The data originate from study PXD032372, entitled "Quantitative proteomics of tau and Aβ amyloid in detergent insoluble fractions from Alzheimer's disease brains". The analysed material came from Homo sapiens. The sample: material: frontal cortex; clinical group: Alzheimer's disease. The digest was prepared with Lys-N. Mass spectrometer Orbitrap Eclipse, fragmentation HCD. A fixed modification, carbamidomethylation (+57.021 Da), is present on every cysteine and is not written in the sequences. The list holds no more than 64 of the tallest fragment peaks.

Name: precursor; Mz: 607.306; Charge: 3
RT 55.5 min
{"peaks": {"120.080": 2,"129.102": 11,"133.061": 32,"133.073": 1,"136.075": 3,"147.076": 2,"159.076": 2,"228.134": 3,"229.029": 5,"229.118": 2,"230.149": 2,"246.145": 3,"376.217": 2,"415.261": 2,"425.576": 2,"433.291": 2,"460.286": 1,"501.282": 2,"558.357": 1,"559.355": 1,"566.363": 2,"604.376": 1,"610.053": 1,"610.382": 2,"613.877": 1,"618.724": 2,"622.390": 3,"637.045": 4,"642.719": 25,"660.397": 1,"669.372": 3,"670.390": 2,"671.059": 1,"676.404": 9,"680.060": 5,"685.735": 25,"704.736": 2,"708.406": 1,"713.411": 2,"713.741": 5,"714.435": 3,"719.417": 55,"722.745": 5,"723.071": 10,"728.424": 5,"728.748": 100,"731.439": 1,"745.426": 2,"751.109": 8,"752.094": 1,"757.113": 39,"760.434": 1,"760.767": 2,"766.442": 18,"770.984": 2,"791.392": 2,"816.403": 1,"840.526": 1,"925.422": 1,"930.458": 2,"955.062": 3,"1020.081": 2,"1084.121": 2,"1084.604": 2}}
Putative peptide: KLCVPAM[Oxidation]NVNDSVTKQ (prob. 90%)
Modifications: oxidation on M7; Molecular formula: C75H130N22O26S2; Calculated monoisotopic mass: 1818.8968 Da; Explained intensity: 3%; Backbone bonds with an ion: 7 of 15; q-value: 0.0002; Observed mass: 1818.896 Da; Order taken from the database: K1-V4, P5-A6, N10-V13, T14-K15
Identified fragments: 147.076 -> y1, 376.217 -> y3, 791.392 -> y7, 501.282 -> b4, 669.372 -> b6, 816.403 -> b7, 930.458 -> b8